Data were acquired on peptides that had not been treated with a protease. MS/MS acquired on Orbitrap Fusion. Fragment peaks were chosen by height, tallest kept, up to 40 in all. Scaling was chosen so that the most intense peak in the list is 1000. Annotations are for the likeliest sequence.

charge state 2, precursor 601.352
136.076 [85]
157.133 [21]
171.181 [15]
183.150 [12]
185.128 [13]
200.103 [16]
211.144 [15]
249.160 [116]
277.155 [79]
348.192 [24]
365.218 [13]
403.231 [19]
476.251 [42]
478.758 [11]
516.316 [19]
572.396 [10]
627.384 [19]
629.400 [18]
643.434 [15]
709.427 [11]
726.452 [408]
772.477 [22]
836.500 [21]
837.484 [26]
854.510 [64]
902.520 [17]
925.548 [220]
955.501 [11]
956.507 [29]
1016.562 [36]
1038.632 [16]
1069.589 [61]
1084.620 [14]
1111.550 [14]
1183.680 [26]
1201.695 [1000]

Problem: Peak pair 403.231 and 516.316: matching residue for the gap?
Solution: Gap 113.085: leucine or isoleucine (L/I), residue mass 113.084.

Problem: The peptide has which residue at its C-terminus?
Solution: That is valine (V).

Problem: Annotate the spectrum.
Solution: {"403.231": "y3 +REV", "516.316": "y4 +L", "629.400": "y5 +L", "726.452": "y6 +P", "854.510": "y7 +Q", "925.548": "y8 +A", "1038.632": "y9 +L", "277.155": "b2 +YL", "348.192": "b3 +A", "476.251": "b4 +Q", "1084.620": "b9", "709.427": "y6-NH3", "836.500": "y7-H2O", "837.484": "y7-NH3", "249.160": "a2", "1201.695": "precursor", "157.133": "LA-CO internal", "183.150": "PL-CO internal", "185.128": "LA internal", "200.103": "AQ internal", "211.144": "PL internal", "136.076": "imm(Y)"}

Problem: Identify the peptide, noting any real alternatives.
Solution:
* YLAQPLLREV 99%

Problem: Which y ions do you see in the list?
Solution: y3, y4, y5, y6, y7, y8 and y9.

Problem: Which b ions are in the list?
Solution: b2, b3, b4 and b9.

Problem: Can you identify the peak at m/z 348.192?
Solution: The m/z 348.192 peak is b3, meaning the first 3 residues (YLA), charge 1+.